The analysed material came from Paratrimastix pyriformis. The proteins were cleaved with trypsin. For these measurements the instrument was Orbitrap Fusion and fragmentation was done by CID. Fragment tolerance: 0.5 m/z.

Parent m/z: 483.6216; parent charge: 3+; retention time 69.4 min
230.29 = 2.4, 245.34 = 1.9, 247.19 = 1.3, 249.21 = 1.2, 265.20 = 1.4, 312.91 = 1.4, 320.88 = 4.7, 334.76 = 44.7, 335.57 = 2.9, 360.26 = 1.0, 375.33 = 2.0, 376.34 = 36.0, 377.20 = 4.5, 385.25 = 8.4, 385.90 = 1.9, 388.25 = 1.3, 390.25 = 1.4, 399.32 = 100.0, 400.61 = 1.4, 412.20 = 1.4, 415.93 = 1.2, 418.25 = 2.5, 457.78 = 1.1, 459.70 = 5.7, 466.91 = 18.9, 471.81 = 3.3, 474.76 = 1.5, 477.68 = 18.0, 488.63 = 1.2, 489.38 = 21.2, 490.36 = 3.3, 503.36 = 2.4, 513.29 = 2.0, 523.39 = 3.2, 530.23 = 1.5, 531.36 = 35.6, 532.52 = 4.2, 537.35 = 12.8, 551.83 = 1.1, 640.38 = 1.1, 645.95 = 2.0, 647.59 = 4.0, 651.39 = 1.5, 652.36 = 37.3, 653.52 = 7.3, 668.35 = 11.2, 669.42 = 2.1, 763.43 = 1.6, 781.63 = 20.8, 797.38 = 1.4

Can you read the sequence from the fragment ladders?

Since the precursor at m/z 483.6216 has charge 3+, its neutral mass is 1447.843 Da.

y-ion series, C-terminus onward, starting at 19.018 (water plus a proton):
y1 376.34: +357.32 = K(+229.16)
y2 489.38: +113.04 = L/I
y3 652.36: +162.98 = Y
y4 781.63: +129.27 = E
Between the last y ion and the whole peptide (MH+): 667.22 = an unresolved gap

b series | from N-terminus | start H+ (1.007):
b2 418.25: +417.24 = a gap that fits G + M, or S + T, after taking off the terminal +229.16 (order open)
b3 531.36: +113.11 = L/I
b4 668.35: +136.99 = H

From these steps alone: [gap 417.24]LHEYLK(+229.16). Leu and Ile weigh the same, so both are written L.

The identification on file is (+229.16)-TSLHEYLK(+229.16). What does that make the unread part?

417.24 = (+229.16)-TS (calculated 417.243)
The whole peptide comes to 1447.844 Da, against 1447.843 measured.

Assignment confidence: firm, 99%
Ions assigned:
y1	376.34
y2	489.38
y3	652.36
y4	781.63
y5(2+)	459.70
b2	418.25
b3	531.36
b4	668.35
b4(2+)	334.76
b5(2+)	399.32
b7(2+)	537.35
b3-18	513.29
b6-18(2+)	471.81
a3	503.36
prec-18(3+)	477.68
y1 isotope	377.20
y2 isotope	490.36
b3 isotope	532.52
y3 isotope	653.52
b4 isotope	669.42